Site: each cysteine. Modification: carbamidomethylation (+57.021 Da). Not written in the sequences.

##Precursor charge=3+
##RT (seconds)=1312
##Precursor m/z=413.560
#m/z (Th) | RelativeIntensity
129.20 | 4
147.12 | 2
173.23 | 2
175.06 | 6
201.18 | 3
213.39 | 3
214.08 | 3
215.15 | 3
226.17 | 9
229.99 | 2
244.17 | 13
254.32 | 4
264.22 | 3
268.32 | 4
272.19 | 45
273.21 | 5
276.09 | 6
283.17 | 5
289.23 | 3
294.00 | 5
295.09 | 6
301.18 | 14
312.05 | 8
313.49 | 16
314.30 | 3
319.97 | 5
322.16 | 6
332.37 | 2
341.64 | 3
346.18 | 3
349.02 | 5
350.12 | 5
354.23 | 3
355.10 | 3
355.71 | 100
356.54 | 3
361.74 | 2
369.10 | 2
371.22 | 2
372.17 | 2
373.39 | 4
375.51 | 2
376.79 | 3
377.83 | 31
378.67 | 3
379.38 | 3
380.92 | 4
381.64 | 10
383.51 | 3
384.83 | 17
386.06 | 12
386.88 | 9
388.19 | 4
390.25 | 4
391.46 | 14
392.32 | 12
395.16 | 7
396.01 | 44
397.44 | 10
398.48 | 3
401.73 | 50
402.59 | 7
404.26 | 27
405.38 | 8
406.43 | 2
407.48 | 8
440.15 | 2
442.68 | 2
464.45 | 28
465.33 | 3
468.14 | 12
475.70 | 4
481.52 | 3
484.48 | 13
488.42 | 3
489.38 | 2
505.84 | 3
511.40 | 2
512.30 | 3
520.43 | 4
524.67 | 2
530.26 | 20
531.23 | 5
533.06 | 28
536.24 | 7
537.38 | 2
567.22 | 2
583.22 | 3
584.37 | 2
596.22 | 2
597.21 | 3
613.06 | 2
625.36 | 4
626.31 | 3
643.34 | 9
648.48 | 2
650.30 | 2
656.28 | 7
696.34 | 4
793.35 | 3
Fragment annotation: 272.19: y(2); 530.26: y(4); 643.34: y(5); 464.45: y(8)++; 384.83: y(10)+++; 312.05: b(3); 369.10: b(4); 468.14: b(5); 596.22: b(6); 484.48: b(9)++; 147.12: a(2); 533.06: y(9)++ or b(10)++; 531.23: y(4) isotope
Potential peptides:
  SSHGVKLEEPR [99%]
Theoretical neutral mass: 1237.6415 Da
Matched intensity: 23%
Cleavages seen: 7 of 10
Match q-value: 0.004
Measured neutral mass: 1237.658 Da

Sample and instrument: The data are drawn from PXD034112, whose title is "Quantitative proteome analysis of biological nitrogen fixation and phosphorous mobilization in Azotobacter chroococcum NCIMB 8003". The sample: organism: Azotobacter chroococcum; strain: NCIMB 8003; material: cells. Digestion enzyme: trypsin. Tandem mass spectra were obtained on Orbitrap Fusion by means of CID fragmentation. Fragments were measured at unit resolution, so match them within 0.5 m/z.